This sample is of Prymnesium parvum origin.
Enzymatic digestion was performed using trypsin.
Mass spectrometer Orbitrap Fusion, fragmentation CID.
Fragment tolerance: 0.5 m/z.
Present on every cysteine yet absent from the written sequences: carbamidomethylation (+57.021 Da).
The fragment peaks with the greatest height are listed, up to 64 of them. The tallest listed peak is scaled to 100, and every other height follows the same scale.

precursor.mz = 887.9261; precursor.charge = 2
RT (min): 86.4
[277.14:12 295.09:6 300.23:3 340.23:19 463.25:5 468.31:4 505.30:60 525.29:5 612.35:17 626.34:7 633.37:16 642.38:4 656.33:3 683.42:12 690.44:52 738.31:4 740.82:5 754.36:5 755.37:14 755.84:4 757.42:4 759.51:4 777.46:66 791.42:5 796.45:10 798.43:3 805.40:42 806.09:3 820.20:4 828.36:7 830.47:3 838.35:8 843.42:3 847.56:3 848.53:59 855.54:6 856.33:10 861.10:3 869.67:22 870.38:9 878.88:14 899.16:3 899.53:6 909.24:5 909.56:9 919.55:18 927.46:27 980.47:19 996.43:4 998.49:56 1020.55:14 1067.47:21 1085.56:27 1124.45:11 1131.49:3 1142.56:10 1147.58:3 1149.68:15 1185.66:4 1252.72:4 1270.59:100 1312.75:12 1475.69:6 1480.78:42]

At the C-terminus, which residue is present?
F (phenylalanine).

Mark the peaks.
mz,ion
295.09,y2
505.30,y4
633.37,y5
690.44,y6
777.46,y7
848.53,y8
919.55,y9
1020.55,y10
1149.68,y11
1312.75,y12
1475.69,y13
300.23,b3
463.25,b4
626.34,b5
755.37,b6
856.33,b7
927.46,b8
998.49,b9
1085.56,b10
1142.56,b11
1270.59,b12
1480.78,b14
805.40,b15 2+
277.14,y2-H2O
759.51,y7-H2O
830.47,y8-H2O
909.56,b8-H2O
980.47,b9-H2O
1067.47,b10-H2O
1124.45,b11-H2O
1252.72,b12-H2O
828.36,a7
899.53,a8
878.88,parent-H2O 2+

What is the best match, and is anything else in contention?
VAEYYETAASGKPIEF 0.99

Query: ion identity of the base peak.
Ion b12 is the peak at m/z 1270.59: the first 12 residues (VAEYYETAASGK), charge 1+.

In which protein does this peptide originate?
superoxide dismutase (AB1Y20_003092, A0AB34JCU8), residues 264 to 279.